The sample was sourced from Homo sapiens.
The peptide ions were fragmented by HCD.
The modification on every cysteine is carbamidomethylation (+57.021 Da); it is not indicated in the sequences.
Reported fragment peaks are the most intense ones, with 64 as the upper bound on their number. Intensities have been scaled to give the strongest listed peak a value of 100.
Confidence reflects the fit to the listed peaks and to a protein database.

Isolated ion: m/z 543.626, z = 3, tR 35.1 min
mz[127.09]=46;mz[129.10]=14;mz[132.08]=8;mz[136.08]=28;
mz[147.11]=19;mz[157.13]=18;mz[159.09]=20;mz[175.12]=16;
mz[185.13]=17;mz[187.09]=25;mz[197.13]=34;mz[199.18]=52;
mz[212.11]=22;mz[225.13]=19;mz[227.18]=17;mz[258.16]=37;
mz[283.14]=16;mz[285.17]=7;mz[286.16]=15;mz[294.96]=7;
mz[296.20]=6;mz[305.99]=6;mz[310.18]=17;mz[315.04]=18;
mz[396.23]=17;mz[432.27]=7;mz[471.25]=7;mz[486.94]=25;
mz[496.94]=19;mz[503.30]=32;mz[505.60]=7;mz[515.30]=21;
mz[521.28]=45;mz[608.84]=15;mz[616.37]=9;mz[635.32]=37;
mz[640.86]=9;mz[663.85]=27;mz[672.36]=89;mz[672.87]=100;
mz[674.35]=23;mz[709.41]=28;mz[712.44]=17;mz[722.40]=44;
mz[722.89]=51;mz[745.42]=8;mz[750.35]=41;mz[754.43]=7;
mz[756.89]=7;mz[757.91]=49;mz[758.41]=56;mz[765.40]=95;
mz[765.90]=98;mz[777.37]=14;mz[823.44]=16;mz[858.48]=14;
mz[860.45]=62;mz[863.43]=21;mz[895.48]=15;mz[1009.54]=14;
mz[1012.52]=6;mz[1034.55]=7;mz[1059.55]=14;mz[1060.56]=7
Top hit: VWQRPVIDNPNYK
ID confidence: secure
Elemental formula: C75H113N21O20 | From protein: Calnexin (CANX, P27824) | Protein positions: 368-380 | Residues whose order the peaks leave open: Q3-R4, P5-V6, P10-N11
Annotated peaks: [(147.11, "y1+"), (310.18, "y2+"), (521.28, "y4+"), (635.32, "y5+"), (750.35, "y6+"), (863.43, "y7+"), (1059.55, "y9+"), (672.36, "y11++"), (765.40, "y12++"), (286.16, "b2+"), (129.10, "y1-H2O+"), (663.85, "y11-NH3++"), (756.89, "y12-NH3++"), (258.16, "a2+"), (471.25, "internal-WQR"), (136.08, "Imm-Y"), (159.09, "Imm-W"), (672.87, "y11++ isotope"), (765.90, "y12++ isotope")]